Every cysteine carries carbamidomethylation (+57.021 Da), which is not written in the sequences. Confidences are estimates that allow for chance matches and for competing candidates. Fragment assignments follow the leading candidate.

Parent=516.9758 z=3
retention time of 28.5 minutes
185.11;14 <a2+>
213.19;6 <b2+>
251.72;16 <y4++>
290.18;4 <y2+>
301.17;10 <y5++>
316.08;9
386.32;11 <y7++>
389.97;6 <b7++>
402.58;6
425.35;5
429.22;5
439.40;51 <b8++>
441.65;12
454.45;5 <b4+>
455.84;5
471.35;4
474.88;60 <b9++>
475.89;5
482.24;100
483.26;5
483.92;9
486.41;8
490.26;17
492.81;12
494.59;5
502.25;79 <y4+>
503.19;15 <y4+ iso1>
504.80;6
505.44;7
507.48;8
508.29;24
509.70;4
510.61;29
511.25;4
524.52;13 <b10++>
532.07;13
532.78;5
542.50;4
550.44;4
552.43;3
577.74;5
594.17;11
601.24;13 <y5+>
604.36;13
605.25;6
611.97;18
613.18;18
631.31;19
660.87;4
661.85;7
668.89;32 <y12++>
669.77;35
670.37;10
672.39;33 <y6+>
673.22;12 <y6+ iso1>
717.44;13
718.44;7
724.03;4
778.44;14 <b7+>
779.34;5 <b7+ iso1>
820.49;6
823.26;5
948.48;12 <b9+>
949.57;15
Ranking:
  VLIKPNLVAVPDDR - very high
Modifications: none | Molecular formula: C70H121N19O20 | Calculated monoisotopic mass: 1547.9035 Da | Precursor mass error: +1.3 ppm | Intensity explained: 44% | Bond coverage: 7 of 13 | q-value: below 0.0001

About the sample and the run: Organism: Eubacterium limosum. Sample details: strain: ATCC 8486; genome: CP019962.1; material: cells; treatment: gamma-butyrobetaine as growth substrate; dose: 50 mM; medium: defined anaerobic low salt medium. For digestion, trypsin was used. Acquired on Orbitrap Fusion. Fragment masses are of low resolution, good to about 0.5 m/z.